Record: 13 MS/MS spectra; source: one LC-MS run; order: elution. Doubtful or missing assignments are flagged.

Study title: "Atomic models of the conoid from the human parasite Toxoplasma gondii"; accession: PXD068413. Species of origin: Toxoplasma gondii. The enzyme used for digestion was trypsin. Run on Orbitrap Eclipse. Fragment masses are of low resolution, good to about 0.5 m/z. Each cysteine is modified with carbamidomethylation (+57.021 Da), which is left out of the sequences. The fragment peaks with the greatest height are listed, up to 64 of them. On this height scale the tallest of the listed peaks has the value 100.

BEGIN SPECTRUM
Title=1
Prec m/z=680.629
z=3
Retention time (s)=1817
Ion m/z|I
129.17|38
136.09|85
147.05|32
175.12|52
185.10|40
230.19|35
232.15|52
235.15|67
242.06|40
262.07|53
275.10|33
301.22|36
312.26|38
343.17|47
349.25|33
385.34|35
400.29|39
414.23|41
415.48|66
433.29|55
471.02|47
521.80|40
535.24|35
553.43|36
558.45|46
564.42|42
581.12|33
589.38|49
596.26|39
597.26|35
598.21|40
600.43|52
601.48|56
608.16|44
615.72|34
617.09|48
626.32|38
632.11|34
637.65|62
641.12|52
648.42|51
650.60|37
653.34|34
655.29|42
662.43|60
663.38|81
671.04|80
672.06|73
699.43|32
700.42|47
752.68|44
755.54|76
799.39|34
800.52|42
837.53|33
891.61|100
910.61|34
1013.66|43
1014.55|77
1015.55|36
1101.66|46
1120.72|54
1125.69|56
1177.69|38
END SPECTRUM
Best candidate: DSQTVTCAYGSASN[+0.9840]ADVHR
Assignment confidence: 0.80
Precursor neutral mass: 2038.865 Da
Labelled peaks: imm. Y (136.09) | y1 (175.12) | y2 (312.26) | y11++ (589.38) | y14++ (755.54) | y7 (799.39) | y10 (1014.55) | y10 iso1 (1015.55) | y11 (1177.69)

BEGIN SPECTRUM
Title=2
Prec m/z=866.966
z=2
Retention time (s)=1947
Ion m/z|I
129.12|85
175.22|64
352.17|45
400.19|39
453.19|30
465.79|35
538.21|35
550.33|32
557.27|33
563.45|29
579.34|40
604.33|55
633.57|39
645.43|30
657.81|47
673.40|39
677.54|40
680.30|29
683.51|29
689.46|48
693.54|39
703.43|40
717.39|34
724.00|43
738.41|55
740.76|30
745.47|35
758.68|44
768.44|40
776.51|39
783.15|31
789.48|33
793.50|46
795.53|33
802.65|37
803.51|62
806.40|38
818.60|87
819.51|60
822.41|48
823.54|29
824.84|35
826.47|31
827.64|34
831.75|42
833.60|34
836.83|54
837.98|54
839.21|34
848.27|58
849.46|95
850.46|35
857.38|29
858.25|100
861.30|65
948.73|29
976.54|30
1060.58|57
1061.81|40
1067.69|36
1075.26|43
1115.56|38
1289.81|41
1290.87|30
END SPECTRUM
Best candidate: AKDQNDLETLSTLKR at M+1
Assignment confidence: 0.95
Backbone bonds with an ion: 7 of 14
Precursor neutral mass: 1731.917 Da (M+1 peak)
Labelled peaks: y1 (175.22) | b5 (557.27) | y5 (604.33) | y11++ (645.43) | y6 (717.39) | y7 (818.60) | prec-H2O++ (857.38) | y9 (1060.58) | y11 (1289.81) | y11 iso1 (1290.87)

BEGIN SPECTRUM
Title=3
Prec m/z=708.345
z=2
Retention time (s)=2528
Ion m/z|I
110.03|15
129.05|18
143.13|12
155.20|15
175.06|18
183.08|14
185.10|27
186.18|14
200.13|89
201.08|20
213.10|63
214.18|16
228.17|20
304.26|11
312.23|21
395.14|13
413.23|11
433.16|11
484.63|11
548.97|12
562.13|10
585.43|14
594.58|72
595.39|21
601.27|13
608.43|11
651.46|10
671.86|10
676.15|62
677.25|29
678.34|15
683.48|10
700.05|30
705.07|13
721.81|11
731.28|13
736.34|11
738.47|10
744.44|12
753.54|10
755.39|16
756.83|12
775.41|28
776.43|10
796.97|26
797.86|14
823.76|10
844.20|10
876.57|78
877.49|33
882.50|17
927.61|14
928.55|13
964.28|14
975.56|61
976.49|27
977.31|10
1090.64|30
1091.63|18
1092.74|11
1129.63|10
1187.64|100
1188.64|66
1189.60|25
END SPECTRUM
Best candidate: NLPDVTVNEEER at M+1
Assignment confidence: 0.99
Backbone bonds with an ion: 10 of 11
Precursor neutral mass: 1414.675 Da (M+1 peak)
Labelled peaks: y1 (175.06) | a2 (200.13) | b2 (228.17) | y2 (304.26) | y3 (433.16) | y4 (562.13) | y10++ (594.58) | y5 (676.15) | y5 iso1 (677.25) | y6 (775.41) | y6 iso1 (776.43) | y7 (876.57) | y7 iso1 (877.49) | y8 (975.56) | y8 iso1 (976.49) | y9 (1090.64) | y9 iso1 (1091.63) | y10 (1187.64) | y10 iso1 (1188.64)

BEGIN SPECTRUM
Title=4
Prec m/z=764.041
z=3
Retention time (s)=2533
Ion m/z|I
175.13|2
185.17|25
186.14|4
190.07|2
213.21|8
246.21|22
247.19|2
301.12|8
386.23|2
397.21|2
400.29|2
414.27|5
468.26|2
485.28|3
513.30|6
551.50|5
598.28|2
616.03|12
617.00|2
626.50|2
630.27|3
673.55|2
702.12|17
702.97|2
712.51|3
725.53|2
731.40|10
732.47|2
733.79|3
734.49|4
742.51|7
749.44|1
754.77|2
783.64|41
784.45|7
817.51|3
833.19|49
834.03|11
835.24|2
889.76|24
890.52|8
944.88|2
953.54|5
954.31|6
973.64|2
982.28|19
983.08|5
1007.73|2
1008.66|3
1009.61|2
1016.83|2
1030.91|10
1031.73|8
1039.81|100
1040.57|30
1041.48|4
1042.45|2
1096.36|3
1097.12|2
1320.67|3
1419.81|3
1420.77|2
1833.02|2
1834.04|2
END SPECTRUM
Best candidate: VIN[+0.9840]GQIVYGDEAGRPGSQSDAR
Assignment confidence: 0.90
Backbone bonds with an ion: 13 of 21
Precursor neutral mass: 2289.101 Da
Labelled peaks: y1 (175.13) | a2 (185.17) | b2 (213.21) | y2 (246.21) | y14+++ (468.26) | a5 (485.28) | b5 (513.30) | y11++ (551.50) | y12++ (616.03) | y14++ (702.12) | b7 (725.53) | y21+++ (731.40) | y15++ (783.64) | y8 (817.51) | y16++ (833.19) | y17++ (889.76) | y18++ (953.54) | y19++ (982.28) | y20++ (1039.81) | y21++ (1096.36)

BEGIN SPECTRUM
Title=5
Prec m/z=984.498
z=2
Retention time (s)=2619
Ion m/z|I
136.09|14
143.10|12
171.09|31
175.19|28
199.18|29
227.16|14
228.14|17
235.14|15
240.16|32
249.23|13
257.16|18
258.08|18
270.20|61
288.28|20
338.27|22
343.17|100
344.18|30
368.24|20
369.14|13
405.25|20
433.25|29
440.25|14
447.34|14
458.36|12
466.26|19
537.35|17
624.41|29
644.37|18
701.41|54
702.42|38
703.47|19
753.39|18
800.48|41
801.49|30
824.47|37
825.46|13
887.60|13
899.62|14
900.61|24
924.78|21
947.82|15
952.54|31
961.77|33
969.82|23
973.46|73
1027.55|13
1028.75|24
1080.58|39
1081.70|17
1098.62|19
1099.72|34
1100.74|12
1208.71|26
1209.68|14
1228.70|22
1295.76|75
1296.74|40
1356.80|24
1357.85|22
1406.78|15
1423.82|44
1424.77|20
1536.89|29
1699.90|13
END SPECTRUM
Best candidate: LIEQQQEAQVVGGEDPAR at M+1
Assignment confidence: 0.99
Backbone bonds with an ion: 10 of 17
Precursor neutral mass: 1966.981 Da (M+1 peak)
Labelled peaks: y1 (175.19) | a2 (199.18) | b2 (227.16) | y2-H2O (228.14) | b3-H2O (338.27) | y3 (343.17) | y4-H2O (440.25) | y4 (458.36) | b4-H2O (466.26) | y6 (644.37) | y7 (701.41) | y8 (800.48) | y9 (899.62) | y10 (1027.55) | y11 (1098.62)

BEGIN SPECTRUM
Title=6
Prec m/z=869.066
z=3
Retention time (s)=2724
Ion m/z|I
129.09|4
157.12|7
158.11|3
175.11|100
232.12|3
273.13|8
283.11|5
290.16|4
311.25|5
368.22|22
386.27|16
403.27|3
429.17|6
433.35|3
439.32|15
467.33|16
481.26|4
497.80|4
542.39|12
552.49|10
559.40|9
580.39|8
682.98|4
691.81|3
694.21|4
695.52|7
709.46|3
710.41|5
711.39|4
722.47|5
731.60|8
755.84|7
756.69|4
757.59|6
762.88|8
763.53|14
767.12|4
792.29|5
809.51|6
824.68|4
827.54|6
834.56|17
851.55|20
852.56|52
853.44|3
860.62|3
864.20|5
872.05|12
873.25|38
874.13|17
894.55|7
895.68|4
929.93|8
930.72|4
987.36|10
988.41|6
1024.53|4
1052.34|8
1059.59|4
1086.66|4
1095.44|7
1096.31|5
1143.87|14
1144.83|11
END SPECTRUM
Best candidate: SGSSPSEDLPDATTHEVHEEINPR at M+1
Assignment confidence: 0.99
Backbone bonds with an ion: 12 of 23
Precursor neutral mass: 2604.176 Da (M+1 peak)
Labelled peaks: y1 (175.11) | b3 (232.12) | y3-H2O (368.22) | y3 (386.27) | y12++ (731.60) | y6 (757.59) | y20+++ (762.88) | y13++ (767.12) | y14++ (824.68) | b9 (860.62) | y15++ (873.25) | y7 (894.55) | y7 iso1 (895.68) | y16++ (929.93) | y17++ (987.36) | y20++ (1143.87)

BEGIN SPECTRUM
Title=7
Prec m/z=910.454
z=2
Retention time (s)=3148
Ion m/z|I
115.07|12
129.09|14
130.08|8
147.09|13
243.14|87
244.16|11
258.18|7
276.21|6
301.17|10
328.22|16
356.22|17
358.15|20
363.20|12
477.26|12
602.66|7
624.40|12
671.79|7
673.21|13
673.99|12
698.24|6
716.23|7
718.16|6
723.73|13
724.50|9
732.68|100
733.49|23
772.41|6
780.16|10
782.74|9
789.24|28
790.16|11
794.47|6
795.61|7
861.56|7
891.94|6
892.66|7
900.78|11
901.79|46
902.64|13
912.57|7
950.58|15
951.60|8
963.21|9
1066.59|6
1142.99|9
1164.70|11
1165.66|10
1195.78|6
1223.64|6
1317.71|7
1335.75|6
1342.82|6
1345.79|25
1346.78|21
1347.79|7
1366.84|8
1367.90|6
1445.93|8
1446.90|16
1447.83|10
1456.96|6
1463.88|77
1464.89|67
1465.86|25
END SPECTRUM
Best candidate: GGQLPSDVDRGLFNSEK at M+1
Assignment confidence: 0.99
Backbone bonds with an ion: 11 of 16
Precursor neutral mass: 1818.893 Da (M+1 peak)
Labelled peaks: b2 (115.07) | y1-H2O (129.09) | y1 (147.09) | b3 (243.14) | y2-H2O (258.18) | y2 (276.21) | a4 (328.22) | b4 (356.22) | y3 (363.20) | y4 (477.26) | y5 (624.40) | y13++ (732.68) | b15++ (772.41) | y14-H2O++ (780.16) | y14++ (789.24) | y7 (794.47) | prec-H2O++ (900.78) | prec-NH3++ (901.79) | y8 (950.58) | y8 iso1 (951.60) | y10 (1164.70) | b12 (1195.78) | b13 (1342.82) | y13 (1463.88) | y13 iso1 (1464.89)

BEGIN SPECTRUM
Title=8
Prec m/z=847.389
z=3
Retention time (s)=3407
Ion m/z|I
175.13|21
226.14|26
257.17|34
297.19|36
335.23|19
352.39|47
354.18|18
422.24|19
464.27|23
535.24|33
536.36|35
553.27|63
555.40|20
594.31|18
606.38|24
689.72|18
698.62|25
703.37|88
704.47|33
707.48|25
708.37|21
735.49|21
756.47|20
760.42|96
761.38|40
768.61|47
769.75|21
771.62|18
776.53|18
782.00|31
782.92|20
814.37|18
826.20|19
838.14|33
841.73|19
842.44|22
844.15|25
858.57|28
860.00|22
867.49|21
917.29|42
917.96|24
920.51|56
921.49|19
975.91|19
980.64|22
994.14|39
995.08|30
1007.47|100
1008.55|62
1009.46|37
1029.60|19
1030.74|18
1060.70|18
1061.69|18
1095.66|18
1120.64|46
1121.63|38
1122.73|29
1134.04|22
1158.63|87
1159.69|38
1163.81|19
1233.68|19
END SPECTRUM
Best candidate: QQPQAPGPPASSCLLSCGPPSSCR at M+1
Assignment confidence: 0.99
Backbone bonds with an ion: 15 of 23
Precursor neutral mass: 2539.145 Da (M+1 peak)
Labelled peaks: y1 (175.13) | b2 (257.17) | y2 (335.23) | y6++ (352.39) | b3 (354.18) | y3 (422.24) | b4-H2O (464.27) | b5 (553.27) | y5 (606.38) | y6 (703.37) | y6 iso1 (704.47) | b7 (707.48) | y7 (760.42) | y7 iso1 (761.38) | y17++ (917.29) | y8 (920.51) | y8 iso1 (921.49) | y19++ (994.14) | y9 (1007.47) | y9 iso1 (1008.55) | y20++ (1029.60) | y10 (1120.64) | y10 iso1 (1121.63) | y11 (1233.68)

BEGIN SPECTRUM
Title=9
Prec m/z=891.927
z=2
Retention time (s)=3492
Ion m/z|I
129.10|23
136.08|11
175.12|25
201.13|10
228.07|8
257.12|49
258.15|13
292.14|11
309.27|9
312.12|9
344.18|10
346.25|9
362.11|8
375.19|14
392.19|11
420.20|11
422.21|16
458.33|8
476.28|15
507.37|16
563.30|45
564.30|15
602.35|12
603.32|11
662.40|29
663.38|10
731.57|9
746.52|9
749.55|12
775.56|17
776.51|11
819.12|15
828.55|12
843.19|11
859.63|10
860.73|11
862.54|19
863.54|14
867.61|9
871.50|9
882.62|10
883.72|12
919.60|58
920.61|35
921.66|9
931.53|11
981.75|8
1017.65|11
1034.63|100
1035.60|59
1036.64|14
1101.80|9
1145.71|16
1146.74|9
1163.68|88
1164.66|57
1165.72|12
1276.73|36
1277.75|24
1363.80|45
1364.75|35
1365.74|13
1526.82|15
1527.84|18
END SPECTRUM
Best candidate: GAQYSLEN[+0.9840]GSIVSTAER
Assignment confidence: 0.95
Backbone bonds with an ion: 14 of 16
Precursor neutral mass: 1781.839 Da
Labelled peaks: b2 (129.10) | imm. Y (136.08) | y1 (175.12) | b3 (257.12) | y3 (375.19) | a4 (392.19) | b4 (420.20) | y4-H2O (458.33) | y4 (476.28) | b5 (507.37) | y5 (563.30) | y5 iso1 (564.30) | b6-H2O (602.35) | y6 (662.40) | y6 iso1 (663.38) | b7 (749.55) | y7 (775.56) | y7 iso1 (776.51) | y15-H2O++ (819.12) | y8 (862.54) | y9 (919.60) | y9 iso1 (920.61) | y10 (1034.63) | y10 iso1 (1035.60) | y11 (1163.68) | y11 iso1 (1164.66) | y12 (1276.73) | y12 iso1 (1277.75) | y13 (1363.80) | y13 iso1 (1364.75) | y14 (1526.82) | y14 iso1 (1527.84)

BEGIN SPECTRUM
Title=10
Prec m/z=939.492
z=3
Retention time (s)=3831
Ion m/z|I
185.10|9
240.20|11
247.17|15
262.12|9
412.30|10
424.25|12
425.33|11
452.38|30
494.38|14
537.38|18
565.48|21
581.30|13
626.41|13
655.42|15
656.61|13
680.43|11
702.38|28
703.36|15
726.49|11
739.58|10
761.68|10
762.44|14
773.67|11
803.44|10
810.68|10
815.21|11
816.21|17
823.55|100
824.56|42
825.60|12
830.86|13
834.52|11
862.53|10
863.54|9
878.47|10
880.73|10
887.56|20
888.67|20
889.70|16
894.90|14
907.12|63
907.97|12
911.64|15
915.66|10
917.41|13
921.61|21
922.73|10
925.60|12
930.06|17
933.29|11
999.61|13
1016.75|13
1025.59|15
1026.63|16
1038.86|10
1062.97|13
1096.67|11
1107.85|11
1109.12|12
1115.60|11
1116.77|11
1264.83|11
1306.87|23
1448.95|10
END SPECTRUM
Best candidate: AAPVLLPTGNSTSSAPSPAATTPAPSQAPR at M+1
Assignment confidence: 0.90
Backbone bonds with an ion: 10 of 29
Precursor neutral mass: 2815.454 Da (M+1 peak)
Labelled peaks: b3 (240.20) | y8++ (412.30) | b5 (452.38) | b6 (565.48) | y6 (655.42) | y7 (726.49) | b18-H2O++ (816.21) | y8 (823.55) | y8 iso1 (824.56) | y10 (1025.59) | y11 (1096.67) | y13 (1264.83) | y15 (1448.95)

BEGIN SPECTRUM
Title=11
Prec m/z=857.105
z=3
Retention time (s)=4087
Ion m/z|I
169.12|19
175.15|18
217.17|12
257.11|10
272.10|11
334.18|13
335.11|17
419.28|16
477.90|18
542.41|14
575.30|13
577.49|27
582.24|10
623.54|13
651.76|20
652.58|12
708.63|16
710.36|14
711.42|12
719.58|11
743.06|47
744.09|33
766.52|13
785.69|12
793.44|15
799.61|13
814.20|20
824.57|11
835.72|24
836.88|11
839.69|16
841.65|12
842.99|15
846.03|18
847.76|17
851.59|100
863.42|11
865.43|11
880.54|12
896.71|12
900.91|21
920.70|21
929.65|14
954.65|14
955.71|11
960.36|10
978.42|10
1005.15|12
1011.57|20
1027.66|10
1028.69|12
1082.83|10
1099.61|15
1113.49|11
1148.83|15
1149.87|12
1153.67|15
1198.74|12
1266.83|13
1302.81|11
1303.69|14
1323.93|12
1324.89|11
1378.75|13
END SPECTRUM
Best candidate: RAPVSSLSGVQALGPHDFTLCAER at M+1
Assignment confidence: 0.90
Backbone bonds with an ion: 9 of 23
Precursor neutral mass: 2568.293 Da (M+1 peak)
Labelled peaks: y1 (175.15) | b10++ (477.90) | b12++ (577.49) | y10++ (623.54) | y12++ (708.63) | y21-H2O+++ (743.06) | y7 (896.71) | y17++ (929.65) | b10 (954.65) | b10 iso1 (955.71) | y8 (1011.57) | b11 (1082.83) | b12 (1153.67) | b13 (1266.83) | y11 (1302.81) | b14 (1323.93) | b14 iso1 (1324.89)

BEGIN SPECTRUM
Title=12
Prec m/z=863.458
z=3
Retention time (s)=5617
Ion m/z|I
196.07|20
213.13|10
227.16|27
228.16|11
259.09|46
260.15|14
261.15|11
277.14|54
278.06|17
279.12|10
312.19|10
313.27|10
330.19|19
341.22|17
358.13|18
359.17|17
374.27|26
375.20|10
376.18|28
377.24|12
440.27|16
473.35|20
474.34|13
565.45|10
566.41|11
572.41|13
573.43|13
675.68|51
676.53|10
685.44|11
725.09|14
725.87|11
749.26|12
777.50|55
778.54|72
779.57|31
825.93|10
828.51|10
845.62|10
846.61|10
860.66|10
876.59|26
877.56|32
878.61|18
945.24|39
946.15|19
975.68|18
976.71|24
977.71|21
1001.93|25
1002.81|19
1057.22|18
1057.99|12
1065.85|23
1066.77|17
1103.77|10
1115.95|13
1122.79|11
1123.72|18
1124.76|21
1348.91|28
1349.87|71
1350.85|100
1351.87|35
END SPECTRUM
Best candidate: EASAVQLGVQAIAM[+15.9949]VQDSVELREK at M+1
Assignment confidence: 0.45
Precursor neutral mass: 2587.352 Da (M+1 peak)
Labelled peaks: y2-NH3 (259.09) | b4-H2O (341.22) | b5-H2O (440.27) | y11++ (675.68) | y7 (860.66) | y17++ (945.24) | y8 (975.68) | y18++ (1001.93) | y19++ (1065.85) | y9 (1103.77) | y11 (1349.87)

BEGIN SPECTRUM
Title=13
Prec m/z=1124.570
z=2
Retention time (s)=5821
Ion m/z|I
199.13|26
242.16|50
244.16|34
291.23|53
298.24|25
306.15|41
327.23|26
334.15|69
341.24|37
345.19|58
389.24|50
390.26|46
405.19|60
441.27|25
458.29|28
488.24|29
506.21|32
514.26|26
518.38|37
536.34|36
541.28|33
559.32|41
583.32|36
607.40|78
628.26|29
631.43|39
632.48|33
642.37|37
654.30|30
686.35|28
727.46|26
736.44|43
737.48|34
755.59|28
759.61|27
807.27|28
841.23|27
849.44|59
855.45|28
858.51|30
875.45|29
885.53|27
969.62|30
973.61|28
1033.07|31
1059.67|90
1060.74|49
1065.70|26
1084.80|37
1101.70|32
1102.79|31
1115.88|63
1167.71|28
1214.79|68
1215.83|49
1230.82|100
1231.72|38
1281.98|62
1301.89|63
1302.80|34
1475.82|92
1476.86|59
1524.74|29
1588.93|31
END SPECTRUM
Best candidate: M[+15.9949]WATADDLILQDVQLQVSGK at M+1
Assignment confidence: 0.98
Backbone bonds with an ion: 12 of 19
Precursor neutral mass: 2247.125 Da (M+1 peak)
Labelled peaks: y3 (291.23) | a2 (306.15) | b2 (334.15) | b3 (405.19) | b4-H2O (488.24) | b4 (506.21) | y5 (518.38) | b5-H2O (559.32) | y6 (631.43) | y7 (759.61) | b7 (807.27) | y8 (858.51) | y9 (973.61) | y10 (1101.70) | y11 (1214.79) | y11 iso1 (1215.83)